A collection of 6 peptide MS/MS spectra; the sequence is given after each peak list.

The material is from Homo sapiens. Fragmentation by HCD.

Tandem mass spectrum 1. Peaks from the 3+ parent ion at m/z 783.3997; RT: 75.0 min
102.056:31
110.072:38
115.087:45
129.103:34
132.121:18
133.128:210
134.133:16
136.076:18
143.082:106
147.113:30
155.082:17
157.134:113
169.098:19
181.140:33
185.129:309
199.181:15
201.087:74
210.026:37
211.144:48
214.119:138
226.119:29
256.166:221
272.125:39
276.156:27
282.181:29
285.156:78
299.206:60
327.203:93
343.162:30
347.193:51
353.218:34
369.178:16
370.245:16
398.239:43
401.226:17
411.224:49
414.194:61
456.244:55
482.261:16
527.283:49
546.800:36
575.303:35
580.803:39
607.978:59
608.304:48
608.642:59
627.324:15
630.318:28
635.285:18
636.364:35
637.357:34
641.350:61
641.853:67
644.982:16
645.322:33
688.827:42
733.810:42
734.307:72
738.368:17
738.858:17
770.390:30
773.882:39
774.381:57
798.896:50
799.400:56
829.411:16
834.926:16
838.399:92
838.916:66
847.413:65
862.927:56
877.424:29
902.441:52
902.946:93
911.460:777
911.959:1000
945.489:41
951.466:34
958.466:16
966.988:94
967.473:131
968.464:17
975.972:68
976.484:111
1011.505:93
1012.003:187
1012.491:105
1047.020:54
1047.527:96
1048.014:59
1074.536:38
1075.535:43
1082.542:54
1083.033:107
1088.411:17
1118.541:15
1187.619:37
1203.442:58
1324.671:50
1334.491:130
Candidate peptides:
1. LAAAAEPGAGSQHLEVRDEVAEK [99%]
Bond coverage: 16 of 22 | Residues whose order the peaks leave open: L1-A2, G8-A9, S11-Q12, V16-D18, E19-V20
Peak identities: y1 +K 147.113 | y2 +E 276.156 | y3 +A 347.193 | y5 +EV 575.303 | y8 +VRD 945.489 | y9 +E 1074.536 | y10 +L 1187.619 | y11 +H 1324.671 | y13(2+) +SQ 770.390 | y14(2+) +G 798.896 | y16(2+) +GA 862.927 | y17(2+) +P 911.460 | y18(2+) +E 975.972 | y19(2+) +A 1011.505 | y20(2+) +A 1047.020 | y21(2+) +A 1082.542 | b2 +LA 185.129 | b3 +A 256.166 | b4 +A 327.203 | b5 +A 398.239 | b6 +E 527.283 | y1-18 129.103 | y7-17 829.411 | y17-18(2+) 902.441 | y17-17(2+) 902.946 | y18-18(2+) 966.988 | y18-17(2+) 967.473 | a2 157.134 | a4 299.206 | a5 370.245 | internal-AAA 214.119 | internal-PGA 226.119 | internal-AAE 272.125 | internal-AAAA 285.156 | internal-AAAE 343.162 | internal-AAEP 369.178 | immonium E 102.056 | immonium H 110.072 | y14(2+) 13C 799.400 | y17(2+) 13C 911.959 | y19(2+) 13C 1012.003 | y20(2+) 13C 1047.527 | y9 13C 1075.535

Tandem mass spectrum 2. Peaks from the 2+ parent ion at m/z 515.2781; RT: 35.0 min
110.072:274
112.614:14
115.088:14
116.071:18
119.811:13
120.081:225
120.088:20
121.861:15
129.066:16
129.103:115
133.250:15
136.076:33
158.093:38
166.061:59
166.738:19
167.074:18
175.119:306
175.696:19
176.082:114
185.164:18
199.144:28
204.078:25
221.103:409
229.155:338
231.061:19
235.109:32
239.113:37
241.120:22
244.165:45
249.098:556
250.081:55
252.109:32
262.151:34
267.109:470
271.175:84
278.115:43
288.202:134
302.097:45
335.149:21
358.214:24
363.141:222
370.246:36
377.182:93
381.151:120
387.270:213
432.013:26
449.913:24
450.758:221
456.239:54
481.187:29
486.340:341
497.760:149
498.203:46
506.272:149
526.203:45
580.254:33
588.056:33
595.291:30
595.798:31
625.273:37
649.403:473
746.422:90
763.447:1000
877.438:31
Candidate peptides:
1. EHNYVVLR [99%]
Bond coverage: 7 of 7 | Residues whose order the peaks leave open: none
Peak identities: y1 +R 175.119 | y2 +L 288.202 | y3 +V 387.270 | y4 +V 486.340 | y5 +Y 649.403 | y6 +N 763.447 | y7(2+) +H 450.758 | b2 +EH 267.109 | b3 +N 381.151 | y1-17 158.093 | y2-17 271.175 | y3-17 370.246 | y6-17 746.422 | b2-18 249.098 | b3-18 363.141 | b4-18 526.203 | b5-18 625.273 | a2 239.113 | precursor-18(2+) 506.272 | internal-VV 199.144 | internal-HN 252.109 | internal-NY 278.115 | internal-NYV 377.182 | immonium H 110.072 | immonium Y 136.076

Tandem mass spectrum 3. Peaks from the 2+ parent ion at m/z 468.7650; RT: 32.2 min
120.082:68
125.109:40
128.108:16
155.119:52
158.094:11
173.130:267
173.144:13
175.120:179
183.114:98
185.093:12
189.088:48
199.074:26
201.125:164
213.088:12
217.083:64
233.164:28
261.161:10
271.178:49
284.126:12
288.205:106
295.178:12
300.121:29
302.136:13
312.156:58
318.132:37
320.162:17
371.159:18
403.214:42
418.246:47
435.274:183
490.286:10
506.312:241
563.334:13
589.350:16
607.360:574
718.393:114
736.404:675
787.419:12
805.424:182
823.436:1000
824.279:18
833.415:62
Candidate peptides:
1. LSETAFIR [99%]
Bond coverage: 7 of 7 | Residues whose order the peaks leave open: none
Peak identities: y1 +R 175.120 | y2 +I 288.205 | y3 +F 435.274 | y4 +A 506.312 | y5 +T 607.360 | y6 +E 736.404 | y7 +S 823.436 | b2 +LS 201.125 | y1-17 158.094 | y2-17 271.178 | y3-17 418.246 | y5-18 589.350 | y5-18(2+) 295.178 | y6-18 718.393 | y7-18 805.424 | y7-18(2+) 403.214 | b2-18 183.114 | b3-18 312.156 | a2 173.130 | internal-SE-28 189.088 | internal-SE-18 199.074 | internal-SE 217.083 | internal-FI-28 233.164 | internal-FI 261.161 | internal-ETA-18 284.126 | internal-SET-18 300.121 | internal-ETA 302.136 | internal-SET 318.132 | internal-TAF 320.162 | immonium F 120.082

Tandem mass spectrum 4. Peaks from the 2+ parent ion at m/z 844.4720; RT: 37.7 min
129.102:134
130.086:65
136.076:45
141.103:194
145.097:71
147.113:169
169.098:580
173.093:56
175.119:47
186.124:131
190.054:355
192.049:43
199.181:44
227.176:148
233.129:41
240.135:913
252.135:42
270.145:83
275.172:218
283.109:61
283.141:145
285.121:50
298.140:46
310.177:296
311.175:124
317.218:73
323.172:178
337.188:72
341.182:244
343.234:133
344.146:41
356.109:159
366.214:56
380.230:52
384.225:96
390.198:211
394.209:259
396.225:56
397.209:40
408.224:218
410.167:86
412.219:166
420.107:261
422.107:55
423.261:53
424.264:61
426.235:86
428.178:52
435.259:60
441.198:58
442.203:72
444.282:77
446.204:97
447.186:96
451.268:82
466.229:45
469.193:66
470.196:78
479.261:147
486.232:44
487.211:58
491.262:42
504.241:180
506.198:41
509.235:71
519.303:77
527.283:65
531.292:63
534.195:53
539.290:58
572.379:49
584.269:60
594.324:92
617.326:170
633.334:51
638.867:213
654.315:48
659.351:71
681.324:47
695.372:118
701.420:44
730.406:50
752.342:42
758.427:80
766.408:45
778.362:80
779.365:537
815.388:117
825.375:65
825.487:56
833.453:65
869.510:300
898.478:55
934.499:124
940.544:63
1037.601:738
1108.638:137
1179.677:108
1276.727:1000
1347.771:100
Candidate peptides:
1. TAPAAPAAPAPAEKTPVK [99%]
Bond coverage: 14 of 17 | Residues whose order the peaks leave open: T1-A2, P11-A12, P16-V17
Peak identities: y1 +K 147.113 | y3 +PV 343.234 | y4 +T 444.282 | y5 +K 572.379 | y6 +E 701.420 | y8 +PA 869.510 | y9 +A 940.544 | y10 +P 1037.601 | y10(2+) 519.303 | y11 +A 1108.638 | y12 +A 1179.677 | y13 +P 1276.727 | y13(2+) 638.867 | y14 +A 1347.771 | y16(2+) +PA 758.427 | b2 +TA 173.093 | b3 +P 270.145 | b4 +A 341.182 | b5 +A 412.219 | y1-18 129.102 | y1-17 130.086 | b3-18 252.135 | b4-18 323.172 | b5-18 394.209 | b6-18 491.262 | b8-18 633.334 | b11-18 898.478 | a2 145.097 | a5 384.225 | internal-APA 240.135 | internal-PAE 298.140 | internal-PAAP 337.188 | internal-PAAPA 408.224 | internal-PAEK 426.235 | internal-PAPAE 466.229 | internal-PAAPAA 479.261 | internal-PAEKT 527.283 | internal-PAPAEK 594.324

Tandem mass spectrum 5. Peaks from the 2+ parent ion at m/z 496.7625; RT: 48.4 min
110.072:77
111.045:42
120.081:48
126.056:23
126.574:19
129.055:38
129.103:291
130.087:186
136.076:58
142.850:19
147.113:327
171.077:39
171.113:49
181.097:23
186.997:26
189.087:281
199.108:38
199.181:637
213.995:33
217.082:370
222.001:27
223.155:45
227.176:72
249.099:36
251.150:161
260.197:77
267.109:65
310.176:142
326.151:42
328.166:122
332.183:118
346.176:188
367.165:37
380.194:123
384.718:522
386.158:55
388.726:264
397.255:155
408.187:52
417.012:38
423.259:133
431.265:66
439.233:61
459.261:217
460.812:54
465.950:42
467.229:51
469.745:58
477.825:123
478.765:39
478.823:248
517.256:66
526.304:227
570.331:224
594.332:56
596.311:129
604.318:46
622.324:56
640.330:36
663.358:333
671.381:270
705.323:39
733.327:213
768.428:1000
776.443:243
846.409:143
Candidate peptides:
1. SELHEHLK [99%]
Bond coverage: 6 of 7 | Residues whose order the peaks leave open: S1-E2
Peak identities: y1 +K 147.113 | y2 +L 260.197 | y3 +H 397.255 | y4 +E 526.304 | y5 +H 663.358 | y5(2+) 332.183 | y6 +L 776.443 | y6(2+) 388.726 | b2 +SE 217.082 | b4 +LH 467.229 | b6 +EH 733.327 | b6(2+) 367.165 | b7 +L 846.409 | y1-18 129.103 | y1-17 130.087 | a2 189.087 | a4 439.233 | internal-ELH 380.194 | internal-LHEH 517.256 | immonium H 110.072

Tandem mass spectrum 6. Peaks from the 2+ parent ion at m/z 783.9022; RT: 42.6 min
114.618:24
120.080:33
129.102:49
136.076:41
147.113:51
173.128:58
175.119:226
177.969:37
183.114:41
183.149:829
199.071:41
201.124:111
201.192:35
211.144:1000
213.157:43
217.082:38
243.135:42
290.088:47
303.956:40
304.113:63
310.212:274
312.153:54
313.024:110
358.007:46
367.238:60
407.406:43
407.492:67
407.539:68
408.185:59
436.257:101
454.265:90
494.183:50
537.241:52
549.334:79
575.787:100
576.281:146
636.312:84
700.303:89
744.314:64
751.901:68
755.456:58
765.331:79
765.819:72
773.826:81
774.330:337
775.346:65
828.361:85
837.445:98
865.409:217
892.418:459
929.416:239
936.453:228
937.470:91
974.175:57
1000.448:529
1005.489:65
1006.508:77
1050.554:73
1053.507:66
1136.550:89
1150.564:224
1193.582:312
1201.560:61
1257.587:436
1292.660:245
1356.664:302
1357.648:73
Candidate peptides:
1. PLVGSIATQYM[Oxidation]TNR [99%]
Bond coverage: 10 of 13 | Residues whose order the peaks leave open: P1-L2, M11-N13
Peak identities: y1 +R 175.119 | y4 +M[Oxidation]TN 537.241 | y5 +Y 700.303 | y6 +Q 828.361 | y7 +T 929.416 | y8 +A 1000.448 | y11 +GSI 1257.587 | y12 +V 1356.664 | b2 +PL 211.144 | b3 +V 310.212 | b4 +G 367.238 | b5 +S 454.265 | y5-64 636.312 | y7-64 865.409 | y8-64 936.453 | y11-64 1193.582 | y12-64 1292.660 | b5-18 436.257 | b6-18 549.334 | a2 183.149 | precursor-64(2+) 751.901 | internal-SI-28 173.128 | internal-SI-18 183.114 | internal-SI 201.124 | internal-LV 213.157 | immonium Y 136.076